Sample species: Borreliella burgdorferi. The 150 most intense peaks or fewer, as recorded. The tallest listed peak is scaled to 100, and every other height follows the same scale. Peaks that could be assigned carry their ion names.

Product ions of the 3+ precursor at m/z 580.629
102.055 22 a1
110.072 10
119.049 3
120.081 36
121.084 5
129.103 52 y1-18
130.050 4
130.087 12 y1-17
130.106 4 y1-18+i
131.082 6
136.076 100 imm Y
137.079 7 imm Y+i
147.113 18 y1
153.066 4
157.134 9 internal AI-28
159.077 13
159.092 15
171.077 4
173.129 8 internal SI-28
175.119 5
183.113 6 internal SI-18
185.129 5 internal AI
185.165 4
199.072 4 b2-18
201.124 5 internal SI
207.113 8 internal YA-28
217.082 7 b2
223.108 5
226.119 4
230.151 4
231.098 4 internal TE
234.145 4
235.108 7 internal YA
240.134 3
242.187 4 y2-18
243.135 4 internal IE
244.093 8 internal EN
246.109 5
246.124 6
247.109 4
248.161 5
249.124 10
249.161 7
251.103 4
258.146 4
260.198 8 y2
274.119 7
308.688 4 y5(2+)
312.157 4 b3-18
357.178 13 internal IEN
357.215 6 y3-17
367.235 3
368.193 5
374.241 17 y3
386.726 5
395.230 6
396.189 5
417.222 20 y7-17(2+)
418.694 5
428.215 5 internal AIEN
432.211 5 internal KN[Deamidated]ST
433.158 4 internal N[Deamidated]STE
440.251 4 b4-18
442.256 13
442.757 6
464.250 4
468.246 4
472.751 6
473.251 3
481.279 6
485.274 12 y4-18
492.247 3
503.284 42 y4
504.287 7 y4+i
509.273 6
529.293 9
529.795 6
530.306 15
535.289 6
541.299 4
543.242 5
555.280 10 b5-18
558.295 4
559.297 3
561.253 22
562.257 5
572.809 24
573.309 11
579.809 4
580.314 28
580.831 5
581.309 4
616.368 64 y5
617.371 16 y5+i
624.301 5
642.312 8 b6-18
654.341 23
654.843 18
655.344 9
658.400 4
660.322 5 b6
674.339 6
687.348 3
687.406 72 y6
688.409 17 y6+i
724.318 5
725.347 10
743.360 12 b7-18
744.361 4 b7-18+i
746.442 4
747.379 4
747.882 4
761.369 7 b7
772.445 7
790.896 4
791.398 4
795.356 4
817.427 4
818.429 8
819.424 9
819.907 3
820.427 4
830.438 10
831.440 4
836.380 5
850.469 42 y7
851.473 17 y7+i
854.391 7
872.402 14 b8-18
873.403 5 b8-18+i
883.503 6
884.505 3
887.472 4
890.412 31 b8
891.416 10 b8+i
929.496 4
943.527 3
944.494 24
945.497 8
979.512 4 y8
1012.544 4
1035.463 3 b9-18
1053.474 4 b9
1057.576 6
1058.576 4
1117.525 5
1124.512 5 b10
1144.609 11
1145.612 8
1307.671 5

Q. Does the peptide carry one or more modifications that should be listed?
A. Yes, it is modified: deamidation on N5.

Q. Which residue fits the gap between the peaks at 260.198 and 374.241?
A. It works out to 114.043, which fits asparagine (N) (residue mass 114.043).

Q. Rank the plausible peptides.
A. ESIKN[Deamidated]STEYAIENLK, probability 0.99

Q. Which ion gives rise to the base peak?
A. The signal at m/z 136.076 corresponds to imm Y, namely the immonium ion of tyrosine.

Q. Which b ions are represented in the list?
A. b2, b6, b7, b8, b9 and b10.

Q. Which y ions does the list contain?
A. y1, y2, y3, y4, y5, y6, y7 and y8.

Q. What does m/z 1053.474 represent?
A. The peak at m/z 1053.474 is the ion b9, which here means the first 9 residues (ESIKNSTEY), charge 1+.